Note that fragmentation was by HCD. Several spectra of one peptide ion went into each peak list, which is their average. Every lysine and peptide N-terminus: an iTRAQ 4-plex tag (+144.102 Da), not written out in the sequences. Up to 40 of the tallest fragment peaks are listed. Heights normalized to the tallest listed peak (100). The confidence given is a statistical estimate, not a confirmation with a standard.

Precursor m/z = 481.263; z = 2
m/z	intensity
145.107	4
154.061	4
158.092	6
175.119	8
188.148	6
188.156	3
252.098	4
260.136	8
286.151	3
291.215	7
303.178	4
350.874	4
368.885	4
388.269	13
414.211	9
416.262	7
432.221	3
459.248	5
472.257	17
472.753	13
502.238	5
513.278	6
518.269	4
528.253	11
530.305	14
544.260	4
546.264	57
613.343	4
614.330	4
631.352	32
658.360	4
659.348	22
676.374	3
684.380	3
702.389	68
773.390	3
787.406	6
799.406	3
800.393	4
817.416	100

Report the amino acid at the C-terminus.
Arginine [R].

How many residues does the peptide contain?
7 residues.

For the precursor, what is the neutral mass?
960.511 Da = 2 × (m/z − 1.00728).

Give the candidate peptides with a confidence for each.
DATNIQR [0.99]

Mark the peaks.
145.107 (cleaved tag); 158.092 (y1-NH3); 175.119 (y1); 260.136 (b1); 286.151 (y2-NH3); 303.178 (y2); 414.211 (b3-H2O); 416.262 (y3); 432.221 (b3); 472.257 (parent-H2O(2+)); 472.753 (parent-NH3(2+)); 513.278 (y4-NH3); 518.269 (a4); 528.253 (b4-H2O); 530.305 (y4); 546.264 (b4); 613.343 (y5-H2O); 614.330 (y5-NH3); 631.352 (y5); 659.348 (b5); 684.380 (y6-H2O); 702.389 (y6); 787.406 (b6)

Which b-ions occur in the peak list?
b1, b3, b4, b5 and b6.

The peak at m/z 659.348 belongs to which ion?
Assignment for m/z 659.348: b5, i.e. the first 5 residues (DATNI), charge 1+.

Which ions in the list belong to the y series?
y1, y2, y3, y4, y5 and y6.